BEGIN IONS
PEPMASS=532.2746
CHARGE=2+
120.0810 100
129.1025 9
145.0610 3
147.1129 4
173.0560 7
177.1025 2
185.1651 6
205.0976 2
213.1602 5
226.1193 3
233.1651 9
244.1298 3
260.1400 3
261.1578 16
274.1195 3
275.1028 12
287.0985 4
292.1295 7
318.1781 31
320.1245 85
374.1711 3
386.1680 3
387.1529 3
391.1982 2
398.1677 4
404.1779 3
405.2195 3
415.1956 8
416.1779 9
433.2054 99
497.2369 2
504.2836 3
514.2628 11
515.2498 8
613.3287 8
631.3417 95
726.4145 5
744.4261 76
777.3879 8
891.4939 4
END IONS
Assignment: DGFLVVN[Deamidated]GNK (0.99)
Modifications: deamidation on N7
Formula: C47H74N12O16
Error: +0.1 ppm
Share of listed intensity explained: 89%
Bond coverage: 7 of 9
Protein match: Glyceraldehyde-3-phosphate dehydrogenase (LOC113509001, A0A2H4WW83)
Measured neutral mass: 1062.535 Da
Residues whose order the peaks leave open: D1-G2
Explained peaks: {"120.0810": "immonium F", "129.1025": "y1-H2O", "145.0610": "a2", "147.1129": "y1", "173.0560": "b2", "177.1025": "internal-GF-CO", "185.1651": "internal-LV-CO", "205.0976": "internal-GF", "213.1602": "internal-LV", "244.1298": "y2-NH3", "261.1578": "y2", "287.0985": "internal-N[Deamidated]GN", "292.1295": "a3", "318.1781": "y3", "320.1245": "b3", "386.1680": "internal-VN[Deamidated]GN", "415.1956": "b4-H2O", "416.1779": "y4-NH3", "433.2054": "b4", "514.2628": "b5-H2O", "515.2498": "y5-NH3", "631.3417": "b6", "744.4261": "y7", "891.4939": "y8"}

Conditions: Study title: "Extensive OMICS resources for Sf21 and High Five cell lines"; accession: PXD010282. The study covers Spodoptera frugiperda and Trichoplusia ni. enzyme=trypsin. Processing: isotope clusters collapsed and converted to charge 1; other peaks left as measured.